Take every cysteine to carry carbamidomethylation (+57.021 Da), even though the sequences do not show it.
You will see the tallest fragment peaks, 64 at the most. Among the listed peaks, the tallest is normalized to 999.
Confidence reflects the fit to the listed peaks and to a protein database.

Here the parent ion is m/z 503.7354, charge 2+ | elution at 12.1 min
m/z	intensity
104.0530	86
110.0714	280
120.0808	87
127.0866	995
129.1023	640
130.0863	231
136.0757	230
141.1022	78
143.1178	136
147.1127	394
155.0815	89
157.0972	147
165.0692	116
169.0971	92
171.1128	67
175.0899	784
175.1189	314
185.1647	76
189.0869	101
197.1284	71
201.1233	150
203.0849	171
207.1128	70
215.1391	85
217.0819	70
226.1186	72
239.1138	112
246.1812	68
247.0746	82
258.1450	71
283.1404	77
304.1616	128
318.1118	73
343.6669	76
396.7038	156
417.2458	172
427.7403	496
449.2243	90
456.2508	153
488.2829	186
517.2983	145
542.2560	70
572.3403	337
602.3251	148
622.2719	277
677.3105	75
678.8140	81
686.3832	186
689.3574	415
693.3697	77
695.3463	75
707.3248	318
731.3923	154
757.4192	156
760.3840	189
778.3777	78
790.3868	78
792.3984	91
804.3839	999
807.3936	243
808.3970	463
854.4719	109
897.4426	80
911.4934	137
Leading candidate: AMDSNAIER
ID confidence: high, 99%
Other contenders: none
Elemental formula: C39H67N13O16S
Calculated mass: 1005.4549 Da
Precursor error: +1.3 ppm
Share of listed intensity explained: 28%
Bond coverage: 7 of 8
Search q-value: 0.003
Fragment ions: 104.0530 is imm(M); 175.0899 is a(2); 175.1189 is y(1); 203.0849 is b(2); 304.1616 is y(2); 318.1118 is b(3); 417.2458 is y(3); 488.2829 is y(4); 602.3251 is y(5); 689.3574 is y(6); 804.3839 is y(7)

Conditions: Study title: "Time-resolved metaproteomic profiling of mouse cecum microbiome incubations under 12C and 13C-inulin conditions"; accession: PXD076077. The proteins were cleaved with trypsin. Instrument: Orbitrap Fusion; fragmentation: HCD.